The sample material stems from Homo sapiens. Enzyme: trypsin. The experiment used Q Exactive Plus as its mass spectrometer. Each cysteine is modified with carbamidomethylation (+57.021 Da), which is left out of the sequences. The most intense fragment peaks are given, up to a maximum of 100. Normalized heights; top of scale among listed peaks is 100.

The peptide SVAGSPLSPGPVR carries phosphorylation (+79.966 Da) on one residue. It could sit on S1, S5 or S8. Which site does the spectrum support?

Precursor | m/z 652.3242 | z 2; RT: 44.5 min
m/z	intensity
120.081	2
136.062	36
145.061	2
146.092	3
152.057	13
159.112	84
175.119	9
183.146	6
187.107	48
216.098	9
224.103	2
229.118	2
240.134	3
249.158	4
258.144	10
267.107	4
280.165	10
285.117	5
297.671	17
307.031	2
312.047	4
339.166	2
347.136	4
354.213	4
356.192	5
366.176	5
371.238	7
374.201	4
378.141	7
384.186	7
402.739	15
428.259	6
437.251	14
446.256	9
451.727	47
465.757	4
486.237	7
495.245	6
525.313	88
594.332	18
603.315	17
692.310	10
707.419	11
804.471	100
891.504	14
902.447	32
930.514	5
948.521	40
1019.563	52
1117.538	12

S8 accounts for y_8++ at 451.727 and y_8 at 902.447, which S5 cannot do. Modification at S8 explains b_2 at 187.107, y_8++ at 451.727 and y_8 at 902.447; modification at S1 does not. The peptide is SVAGSPLS[Phospho]PGPVR, with the modification on S8.

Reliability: secure
Ions assigned: internal GS 145.061, a_2 159.112, y_1 175.119, b_2 187.107, internal AGS 216.098, b_3-H2O 240.134, b_3 258.144, y_6-H3PO4++ 297.671, y_3-NH3 354.213, y_3 371.238, internal PLS[Phospho] 378.141, b_5-H2O 384.186, y_8-H3PO4++ 402.739, y_4 428.259, y_9-H3PO4++ 446.256, y_8++ 451.727, y_9-H2O++ 486.237, y_9++ 495.245, y_5 525.313, y_6 692.310, y_7-H3PO4 707.419, y_8-H3PO4 804.471, y_9-H3PO4 891.504, y_8 902.447, y_10-H3PO4 948.521, y_11-H3PO4 1019.563, y_11 1117.538